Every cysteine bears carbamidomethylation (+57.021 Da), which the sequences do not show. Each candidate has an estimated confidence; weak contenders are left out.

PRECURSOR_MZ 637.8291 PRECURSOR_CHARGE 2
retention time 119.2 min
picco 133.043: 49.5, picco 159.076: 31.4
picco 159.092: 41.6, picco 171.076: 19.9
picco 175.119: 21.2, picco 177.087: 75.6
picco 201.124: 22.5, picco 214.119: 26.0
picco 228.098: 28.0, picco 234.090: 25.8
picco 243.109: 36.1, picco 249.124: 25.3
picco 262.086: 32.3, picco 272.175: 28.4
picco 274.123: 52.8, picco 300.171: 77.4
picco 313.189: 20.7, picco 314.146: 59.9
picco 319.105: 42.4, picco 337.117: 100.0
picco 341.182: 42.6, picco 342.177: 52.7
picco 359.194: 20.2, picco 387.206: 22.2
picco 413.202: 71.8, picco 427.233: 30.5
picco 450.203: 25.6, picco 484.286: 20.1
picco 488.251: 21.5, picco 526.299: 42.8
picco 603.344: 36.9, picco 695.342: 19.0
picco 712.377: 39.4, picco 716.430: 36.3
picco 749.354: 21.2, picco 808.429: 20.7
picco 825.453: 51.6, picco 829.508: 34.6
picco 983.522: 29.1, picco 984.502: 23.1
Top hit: VNQAIWLLCTG
Confidence: secure, 99%
Mods: only the fixed ones | Molecular formula: C57H91N15O16S | Protein's organism: Cricetulus griseus | Measured neutral mass: 1273.644 Da | Termini: one end was not made by the enzyme | Order taken from the database: V1-N2, A4-I5, T10-G11
Matched peaks: immonium C(cam) = 133.043, y2-H2O = 159.076, immonium W = 159.092, y2 = 177.087, b2 = 214.119, internal QAI = 313.189, internal NQA = 314.146, y3-H2O = 319.105, y3 = 337.117, b3 = 342.177, internal LLC = 387.206, internal NQAI = 427.233, y4 = 450.203, internal LLCT = 488.251, b5 = 526.299, b6 = 712.377, b7-NH3 = 808.429, b7 = 825.453

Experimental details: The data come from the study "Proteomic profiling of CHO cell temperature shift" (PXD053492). Sample organism: Cricetulus griseus. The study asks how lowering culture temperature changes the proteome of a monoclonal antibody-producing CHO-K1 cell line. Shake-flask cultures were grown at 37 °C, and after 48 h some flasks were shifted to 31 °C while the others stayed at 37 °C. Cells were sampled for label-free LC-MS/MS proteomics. Recorded for this sample: strain: CHO-K1 (monoclonal antibody producing); material: cells; medium: SFM-II; treatment: 37 °C (no shift). The peptides result from digestion with trypsin. Acquisition: HCD on Orbitrap Eclipse.